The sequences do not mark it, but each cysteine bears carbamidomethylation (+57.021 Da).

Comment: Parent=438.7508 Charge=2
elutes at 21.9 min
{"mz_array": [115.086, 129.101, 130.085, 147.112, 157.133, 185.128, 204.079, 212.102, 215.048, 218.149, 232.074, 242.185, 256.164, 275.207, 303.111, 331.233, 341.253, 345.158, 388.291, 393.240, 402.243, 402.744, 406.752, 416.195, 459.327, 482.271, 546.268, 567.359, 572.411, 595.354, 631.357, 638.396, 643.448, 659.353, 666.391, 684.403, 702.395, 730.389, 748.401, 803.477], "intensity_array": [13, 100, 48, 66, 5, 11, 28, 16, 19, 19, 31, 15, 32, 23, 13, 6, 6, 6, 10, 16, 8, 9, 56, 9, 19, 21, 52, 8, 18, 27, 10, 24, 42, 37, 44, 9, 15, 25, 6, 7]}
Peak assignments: 129.101: y1-H2O, 130.085: y1-NH3, 147.112: y1, 218.149: y2, 331.233: y3, 406.752: prec-CH4SO++, 482.271: b4-CH4SO, 546.268: b4, 595.354: b5-CH4SO, 631.357: a5, 659.353: b5, 666.391: b6-CH4SO, 702.395: a6, 730.389: b6
Leading candidate: M(ox)RIELAK (90%)
PTMs: oxidation on M1; Elemental formula: C37H69N11O11S; Calculated mass: 875.4899 Da; Error: -3.2 ppm; Intensity explained: 57%; Backbone bonds with an ion: 3 of 6; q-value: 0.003; Neutral mass: 875.487 Da
Probable co-eluting peptide: ACALALKK [z=2] - 232.074: b2, 275.207: y2, 303.111: b3, 388.291: y3, 416.195: b4, 459.327: y4, 572.411: y5, 643.448: y6, 803.477: y7

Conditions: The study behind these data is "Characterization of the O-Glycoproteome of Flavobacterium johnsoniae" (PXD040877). The sample comes from Flavobacterium johnsoniae UW101. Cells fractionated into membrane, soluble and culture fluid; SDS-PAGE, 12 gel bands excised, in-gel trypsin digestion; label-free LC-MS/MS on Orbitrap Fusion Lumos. Conditions of this sample: strain: UW101; extract: SDS-PAGE gel bands, trypsin digest. Digestion protease: trypsin. Tandem mass spectra were obtained on Orbitrap Fusion Lumos.